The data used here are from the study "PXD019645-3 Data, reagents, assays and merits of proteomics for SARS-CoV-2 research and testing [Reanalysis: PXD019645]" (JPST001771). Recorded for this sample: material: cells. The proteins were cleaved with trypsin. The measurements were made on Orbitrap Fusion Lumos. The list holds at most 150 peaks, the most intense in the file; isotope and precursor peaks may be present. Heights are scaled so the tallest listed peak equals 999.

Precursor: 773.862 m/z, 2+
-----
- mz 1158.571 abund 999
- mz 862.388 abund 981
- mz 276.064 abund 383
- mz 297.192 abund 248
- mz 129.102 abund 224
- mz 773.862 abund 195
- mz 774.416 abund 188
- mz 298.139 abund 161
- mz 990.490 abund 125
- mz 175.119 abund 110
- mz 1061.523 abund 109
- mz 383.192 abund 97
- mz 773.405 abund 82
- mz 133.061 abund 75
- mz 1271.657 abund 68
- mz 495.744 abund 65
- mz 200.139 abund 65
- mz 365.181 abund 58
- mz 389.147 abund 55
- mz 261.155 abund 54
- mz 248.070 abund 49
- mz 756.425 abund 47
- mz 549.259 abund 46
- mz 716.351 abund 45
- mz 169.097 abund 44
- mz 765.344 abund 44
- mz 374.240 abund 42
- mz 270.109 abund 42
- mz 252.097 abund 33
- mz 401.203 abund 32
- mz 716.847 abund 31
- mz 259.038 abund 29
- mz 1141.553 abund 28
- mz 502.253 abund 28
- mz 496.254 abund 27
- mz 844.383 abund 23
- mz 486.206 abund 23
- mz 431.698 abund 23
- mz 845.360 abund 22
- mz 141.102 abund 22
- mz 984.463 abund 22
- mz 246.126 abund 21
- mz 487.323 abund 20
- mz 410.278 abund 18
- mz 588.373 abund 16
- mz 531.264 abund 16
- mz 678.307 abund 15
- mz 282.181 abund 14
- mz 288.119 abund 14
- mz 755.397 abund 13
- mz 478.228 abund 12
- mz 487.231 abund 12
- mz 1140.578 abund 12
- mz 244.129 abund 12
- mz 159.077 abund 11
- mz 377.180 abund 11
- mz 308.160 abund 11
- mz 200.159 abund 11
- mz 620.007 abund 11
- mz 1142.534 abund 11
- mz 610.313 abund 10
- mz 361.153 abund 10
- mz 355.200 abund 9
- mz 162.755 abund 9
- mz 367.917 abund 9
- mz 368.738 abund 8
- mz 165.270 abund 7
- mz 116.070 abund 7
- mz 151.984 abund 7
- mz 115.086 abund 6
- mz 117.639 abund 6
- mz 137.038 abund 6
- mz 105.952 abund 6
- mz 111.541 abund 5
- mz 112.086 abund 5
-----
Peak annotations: imm R-NH3 112.086 | int PA-CO 141.102 | int PA 169.097 | y1 175.119 | int AK 200.139 | a2 248.070 | int SEA-H2O 270.109 | b2 276.064 | int LPA 282.181 | int SEA 288.119 | int PAK 297.192 | a3 361.153 | y3 377.180 | b3 389.147 | int LPAK 410.278 | y8++ 431.698 | y4 478.228 | b4 486.206 | y9-NH3++ 487.231 | y9++ 495.744 | y10++ 531.264 | y5 549.259 | y6 678.307 | y13++ 716.351 | y13++ isotope 716.847 | y7 765.344 | prec++ 773.862 | y8-H2O 844.383 | y8-NH3 845.360 | y8 862.388 | y9 990.490 | y10 1061.523 | y11-H2O 1140.578 | y11-NH3 1141.553 | y11 1158.571 | y12 1271.657
Candidate: DC[+57.0215]LPAKPSEATSDR - 99%
Chemical formula: C62H103N19O25S; Theoretical neutral mass: 1545.7093 Da; Matched intensity: 74%; Cleavages seen: 12 of 13; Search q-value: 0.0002; Precursor neutral mass: 1545.709 Da; Residues whose order the peaks leave open: S12-D13